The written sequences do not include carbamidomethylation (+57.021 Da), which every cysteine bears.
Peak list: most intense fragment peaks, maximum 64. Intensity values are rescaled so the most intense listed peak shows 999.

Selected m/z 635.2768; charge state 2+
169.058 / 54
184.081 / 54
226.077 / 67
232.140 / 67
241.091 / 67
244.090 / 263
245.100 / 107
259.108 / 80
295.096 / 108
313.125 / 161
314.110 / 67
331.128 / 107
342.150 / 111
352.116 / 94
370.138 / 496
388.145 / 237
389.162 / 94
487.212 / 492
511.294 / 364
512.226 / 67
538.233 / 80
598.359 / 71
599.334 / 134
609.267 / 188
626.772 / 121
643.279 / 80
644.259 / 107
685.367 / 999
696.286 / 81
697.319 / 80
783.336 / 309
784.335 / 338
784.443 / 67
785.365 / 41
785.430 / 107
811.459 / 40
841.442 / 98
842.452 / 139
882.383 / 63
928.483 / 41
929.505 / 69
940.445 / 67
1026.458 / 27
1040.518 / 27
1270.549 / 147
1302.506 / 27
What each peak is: 232.140 y2 +GR, 512.226 y4 +S[Phospho]L, 609.267 y5 +P, 783.336 y7 +SS, 1026.458 y10 +SGV, 244.090 b3 +[Acetyl]-SGG, 331.128 b4 +S, 388.145 b5 +G, 487.212 b6 +V, 511.294 y5-H3PO4, 685.367 y7-H3PO4, 841.442 y9-H3PO4, 928.483 y10-H3PO4, 169.058 b2-H2O, 370.138 b5-H2O, 940.445 b11-H3PO4, 626.772 prec-NH3++
Match: [Acetyl]-SGGSGVSSPS[Phospho]LGR
Chance of being right: 98%
PTMs: acetylation on the N-terminus and phosphorylation on S10
Elemental formula: C47H81N16O23P
Calculated monoisotopic mass: 1268.5398 Da
Matched intensity: 60%
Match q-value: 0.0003
Precursor neutral mass: 1268.539 Da
Order not shown by the fragments: S1-G3, S10-L11, G12-R13

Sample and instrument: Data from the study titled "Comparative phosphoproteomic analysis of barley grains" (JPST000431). Conditions of this sample: organism: Hordeum vulgare; material: seed embryo; extract: phosphopeptide enrichment (HAMMOC). Cleavage enzyme: trypsin. For these measurements the instrument was TripleTOF 5600.